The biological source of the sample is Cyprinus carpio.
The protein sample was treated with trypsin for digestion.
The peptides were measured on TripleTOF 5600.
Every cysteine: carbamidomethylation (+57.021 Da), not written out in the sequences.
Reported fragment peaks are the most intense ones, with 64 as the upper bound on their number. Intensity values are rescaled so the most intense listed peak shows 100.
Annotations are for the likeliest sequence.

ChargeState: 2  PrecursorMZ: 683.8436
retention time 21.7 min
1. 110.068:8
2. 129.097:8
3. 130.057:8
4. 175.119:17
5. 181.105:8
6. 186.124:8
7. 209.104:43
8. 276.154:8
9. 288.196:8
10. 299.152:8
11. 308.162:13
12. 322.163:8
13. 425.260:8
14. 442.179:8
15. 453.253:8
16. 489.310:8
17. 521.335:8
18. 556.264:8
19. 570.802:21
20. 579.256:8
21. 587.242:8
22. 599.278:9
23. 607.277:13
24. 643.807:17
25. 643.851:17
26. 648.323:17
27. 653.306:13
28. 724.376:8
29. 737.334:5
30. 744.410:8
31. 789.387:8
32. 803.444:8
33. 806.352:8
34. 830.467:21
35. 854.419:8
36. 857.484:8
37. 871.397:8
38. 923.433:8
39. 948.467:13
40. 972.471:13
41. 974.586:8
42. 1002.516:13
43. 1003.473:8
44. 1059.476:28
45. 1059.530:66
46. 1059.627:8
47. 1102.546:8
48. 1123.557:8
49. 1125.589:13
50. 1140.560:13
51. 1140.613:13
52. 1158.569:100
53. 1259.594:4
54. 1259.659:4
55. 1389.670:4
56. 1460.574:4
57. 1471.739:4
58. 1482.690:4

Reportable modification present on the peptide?
The answer is no.

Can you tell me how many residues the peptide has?
12 residues long.

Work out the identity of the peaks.
m/z 1158.569: y10
m/z 1059.530: y9
m/z 209.104: b2
m/z 570.802: y10-H2O++
m/z 830.467: y6
m/z 648.323: y11++
m/z 175.119: y1
m/z 1140.560: y10-H2O
m/z 1002.516: y8
m/z 181.105: a2
m/z 425.260: y3

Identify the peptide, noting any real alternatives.
1) AHVGGDEYIHLR | very strong

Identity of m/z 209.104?
The peak at m/z 209.104 is b2: the first 2 residues (AH), charge 1+.

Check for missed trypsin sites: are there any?
None present.

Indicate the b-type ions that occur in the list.
b2.